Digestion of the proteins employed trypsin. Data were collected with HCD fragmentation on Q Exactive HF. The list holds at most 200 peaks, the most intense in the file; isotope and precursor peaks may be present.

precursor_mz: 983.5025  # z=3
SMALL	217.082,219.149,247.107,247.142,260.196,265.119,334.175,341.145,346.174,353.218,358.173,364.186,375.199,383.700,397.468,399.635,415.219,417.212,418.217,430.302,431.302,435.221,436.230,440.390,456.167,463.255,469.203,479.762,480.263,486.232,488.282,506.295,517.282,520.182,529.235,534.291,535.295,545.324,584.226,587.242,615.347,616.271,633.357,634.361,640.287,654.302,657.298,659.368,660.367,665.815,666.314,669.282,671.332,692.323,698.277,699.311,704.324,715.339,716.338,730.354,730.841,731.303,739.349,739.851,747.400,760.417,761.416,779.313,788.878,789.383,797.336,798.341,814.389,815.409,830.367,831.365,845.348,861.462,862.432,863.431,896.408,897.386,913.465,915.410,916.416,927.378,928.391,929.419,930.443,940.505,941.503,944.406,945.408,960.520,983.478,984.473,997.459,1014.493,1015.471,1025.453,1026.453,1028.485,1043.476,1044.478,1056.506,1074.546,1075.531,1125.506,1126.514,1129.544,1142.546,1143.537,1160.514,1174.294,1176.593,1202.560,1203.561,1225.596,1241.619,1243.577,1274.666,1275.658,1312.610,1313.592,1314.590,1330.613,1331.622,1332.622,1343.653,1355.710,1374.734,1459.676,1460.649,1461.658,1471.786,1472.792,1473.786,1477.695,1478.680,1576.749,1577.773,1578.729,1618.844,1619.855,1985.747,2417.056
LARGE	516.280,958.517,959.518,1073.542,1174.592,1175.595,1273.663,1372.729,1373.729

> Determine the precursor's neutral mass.
2947.486 Da, where the mass equals 3 times (m/z − 1.00728).

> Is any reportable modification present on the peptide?
No, there is none to report.

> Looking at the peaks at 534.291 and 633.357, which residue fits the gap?
The spacing of 99.066 matches valine (V), whose residue mass is 99.068.

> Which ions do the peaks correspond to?
260.196 is y2 +LK, 430.302 is y4 +GI, 545.324 is y5 +D, 659.368 is y6 +N, 760.417 is y7 +T, 861.462 is y8 +T, 958.517 is y9 +P, 479.762 is y9++, 1073.542 is y10 +D, 1174.592 is y11 +T, 1273.663 is y12 +V, 1372.729 is y13 +V, 1471.786 is y14 +V, 1618.844 is y15 +F, 334.175 is b3 +AVY, 435.221 is b4 +T, 534.291 is b5 +V, 633.357 is b6 +V, 747.400 is b7 +N, 862.432 is b8 +D, 1202.560 is b11 +PDQ, 1330.613 is b12 +Q, 1477.695 is b13 +F, 1576.749 is b14 +V, 940.505 is y9-H2O, 1355.710 is y13-NH3, 417.212 is b4-H2O, 516.280 is b5-H2O, 615.347 is b6-H2O, 1056.506 is b10-H2O, 1312.610 is b12-H2O, 1313.592 is b12-NH3, 1459.676 is b13-H2O, 1460.649 is b13-NH3, 506.295 is a5, 217.082 is internal TD, 219.149 is internal FV-CO, 247.107 is internal YT-H2O, 247.142 is internal FV, 265.119 is internal YT, 341.145 is internal PDQ, 346.174 is internal VYT-H2O, 364.186 is internal VYT, 375.199 is internal QFV, 415.219 is internal VVTD, 456.167 is internal DPDQ, 463.255 is internal VYTV, 469.203 is internal PDQQ, 616.271 is internal PDQQF, 715.339 is internal PDQQFV, 418.217 is b4-H2O 13C, 431.302 is y4 13C, 480.263 is y9++ 13C, 517.282 is b5-H2O 13C, 535.295 is b5 13C, 634.361 is b6 13C, 660.367 is y6 13C, 716.338 is internal PDQQFV 13C, 761.416 is y7 13C, 863.431 is b8 13C, 941.503 is y9-H2O 13C, 959.518 is y9 13C, 960.520 is y9 13C2, 1074.546 is y10 13C, 1175.595 is y11 13C, 1176.593 is y11 13C2, 1203.561 is b11 13C, 1274.666 is y12 13C, 1314.590 is b12-NH3 13C, 1331.622 is b12 13C, 1332.622 is b12 13C2, 1373.729 is y13 13C, 1374.734 is y13 13C2, 1461.658 is b13-NH3 13C, 1472.792 is y14 13C, 1473.786 is y14 13C2, 1619.855 is y15 13C

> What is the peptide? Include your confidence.
AVYTVVNDPDQQFVVVTDPTTNDGILK
P(correct): 99%
Could also be: n/a

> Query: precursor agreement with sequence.
The mass error is +1.4 ppm, as the calculated m/z is 983.5011.

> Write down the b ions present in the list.
b3, b4, b5, b6, b7, b8, b11, b12, b13 and b14.

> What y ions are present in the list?
y2, y4, y5, y6, y7, y8, y9, y10, y11, y12, y13, y14 and y15.